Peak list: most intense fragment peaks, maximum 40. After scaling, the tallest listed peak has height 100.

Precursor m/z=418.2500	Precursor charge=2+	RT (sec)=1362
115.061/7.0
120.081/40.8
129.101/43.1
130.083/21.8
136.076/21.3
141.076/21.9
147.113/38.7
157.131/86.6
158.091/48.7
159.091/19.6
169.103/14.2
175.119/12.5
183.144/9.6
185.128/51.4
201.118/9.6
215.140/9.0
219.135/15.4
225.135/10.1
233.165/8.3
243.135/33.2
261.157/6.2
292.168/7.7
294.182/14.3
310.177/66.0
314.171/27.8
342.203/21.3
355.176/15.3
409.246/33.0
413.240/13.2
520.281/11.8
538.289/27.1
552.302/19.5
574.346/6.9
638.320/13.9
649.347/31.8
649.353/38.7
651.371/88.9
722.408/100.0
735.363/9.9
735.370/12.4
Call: LALDLYK, 0.65 / LALEVYK, 0.25
More than one peptide fits the precursor and some of the fragments.
Peak annotations under the best match: y1-H2O = 129.101, imm. Y = 136.076, y1 = 147.113, a2 = 157.131, b2 = 185.128, y2-H2O = 292.168, y2 = 310.177, internal-LDL = 342.203, precursor-H2O 2+ = 409.246, b4 = 413.240, y4-H2O = 520.281, y4 = 538.289, y5 = 651.371, y6 = 722.408

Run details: The protein sample was treated with trypsin for digestion.